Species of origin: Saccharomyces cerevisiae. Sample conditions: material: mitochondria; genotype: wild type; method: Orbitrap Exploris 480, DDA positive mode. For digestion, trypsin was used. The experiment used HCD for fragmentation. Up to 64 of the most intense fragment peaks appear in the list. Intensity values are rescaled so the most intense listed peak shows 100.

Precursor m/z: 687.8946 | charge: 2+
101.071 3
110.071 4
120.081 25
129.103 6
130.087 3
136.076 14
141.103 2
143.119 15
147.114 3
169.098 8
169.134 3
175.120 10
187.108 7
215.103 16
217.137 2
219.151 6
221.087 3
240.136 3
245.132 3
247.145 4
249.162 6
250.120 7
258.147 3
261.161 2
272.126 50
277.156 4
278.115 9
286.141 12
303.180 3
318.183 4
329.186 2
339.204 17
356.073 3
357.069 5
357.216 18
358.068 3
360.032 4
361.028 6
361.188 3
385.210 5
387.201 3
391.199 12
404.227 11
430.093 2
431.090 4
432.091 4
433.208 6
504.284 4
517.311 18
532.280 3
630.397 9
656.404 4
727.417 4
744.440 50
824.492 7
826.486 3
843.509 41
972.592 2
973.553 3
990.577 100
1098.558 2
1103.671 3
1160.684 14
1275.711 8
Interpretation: VDGIFVNILTQR (0.99)
Modified residues: none; Molecular formula: C62H103N17O18; Monoisotopic mass: 1373.7667 Da; Mass error: +5.8 ppm; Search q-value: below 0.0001; Protein: ATPase synthesis protein 25, mitochondrial (ATP25, Q03153); Species: Saccharomyces cerevisiae
Fragment matches: imm Q at 101.07, imm F at 120.08, y1 at 175.12, a2 at 187.11, b2 at 215.10, int FV-CO at 219.15, int FV at 247.15, int IF at 261.16, b3 at 272.13, int DGI at 286.14, y2 at 303.18, int GIF at 318.18, a4 at 357.22, int FVN at 361.19, b4 at 385.21, y3-NH3 at 387.20, y3 at 404.23, int DGIF at 433.21, a5 at 504.28, y4 at 517.31, b5 at 532.28, y5 at 630.40, y6-NH3 at 727.42, y6 at 744.44, y7-NH3 at 826.49, y7 at 843.51, y8-NH3 at 973.55, y8 at 990.58, y9 at 1103.67, y10 at 1160.68, y11 at 1275.71